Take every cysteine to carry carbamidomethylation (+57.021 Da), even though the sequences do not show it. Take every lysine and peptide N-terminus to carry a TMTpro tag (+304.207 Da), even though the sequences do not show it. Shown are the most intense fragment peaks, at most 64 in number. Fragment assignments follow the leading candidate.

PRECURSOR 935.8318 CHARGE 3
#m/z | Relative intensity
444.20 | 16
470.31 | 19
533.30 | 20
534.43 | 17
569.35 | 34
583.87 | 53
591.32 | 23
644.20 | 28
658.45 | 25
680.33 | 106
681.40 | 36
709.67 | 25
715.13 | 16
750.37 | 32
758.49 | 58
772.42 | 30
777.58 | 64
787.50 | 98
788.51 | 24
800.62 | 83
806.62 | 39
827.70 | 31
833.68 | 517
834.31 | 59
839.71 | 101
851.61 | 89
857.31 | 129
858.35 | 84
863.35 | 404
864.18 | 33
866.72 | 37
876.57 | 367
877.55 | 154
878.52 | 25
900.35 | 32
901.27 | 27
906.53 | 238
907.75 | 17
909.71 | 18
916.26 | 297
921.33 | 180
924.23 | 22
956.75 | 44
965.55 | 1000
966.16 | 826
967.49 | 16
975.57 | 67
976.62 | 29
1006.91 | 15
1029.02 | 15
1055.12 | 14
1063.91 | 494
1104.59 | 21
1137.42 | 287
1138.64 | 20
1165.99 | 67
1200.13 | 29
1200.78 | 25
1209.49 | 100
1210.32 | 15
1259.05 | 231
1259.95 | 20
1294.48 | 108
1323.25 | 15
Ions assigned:
533.30,y_6
680.33,y_7 +F
876.57,y_9 +PV
975.57,y_10 +V
1104.59,y_11 +E
583.87,b_6(2+)
772.42,b_9(2+) +DFD
851.61,b_11(2+) +GT
916.26,b_12(2+) +E
965.55,b_13(2+) +V
1063.91,b_15(2+) +PV
1137.42,b_16(2+) +F
1209.49,b_18(2+) +GS
1259.05,b_19(2+) +V
1294.48,b_20(2+) +A
709.67,a_1
681.40,y_7 iso1
877.55,y_9 iso1
976.62,y_10 iso1
Proposed peptides:
1) KAGTTVDFDGTEVPVFGSVAEA (confidence 99%)
Mods: only the fixed ones | Formula: C113[13C]14H199N25[15N]4O41 | Calculated monoisotopic mass: 2804.4729 Da | Error: +0.2 ppm | Share of listed intensity explained: 49% | Cleavages seen: 10 of 21 | Species: Streptomyces venezuelae | Measured neutral mass: 2804.474 Da | Specificity: one end was not made by the enzyme | Order not fixed by the main ion series: K1-V6, D7-D9, G10-T11, P14-V15, G17-S18, E21-A22

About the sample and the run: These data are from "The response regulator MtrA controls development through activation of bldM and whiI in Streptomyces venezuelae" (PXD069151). The origin of the sample is Streptomyces venezuelae. The study asks how the response regulator MtrA controls development in Streptomyces venezuelae, whose deletion mutant is bald on R2YE but sporulates on MYM agar. Wild-type and mtrA deletion strains were grown on MYM or R2YE (without glucose) agar and compared by TMT-multiplexed proteomics. Experimental condition: strain: NRRL B-65442; material: mycelium from agar colonies; time: 5 days; mixed channels: wild type and mtrA deletion, each on MYM agar and R2YE agar; genome: NZ_CP018074.1. Cleavage enzyme: trypsin. Acquisition: CID on Orbitrap Eclipse. Expect fragment mass errors of up to 0.5 m/z.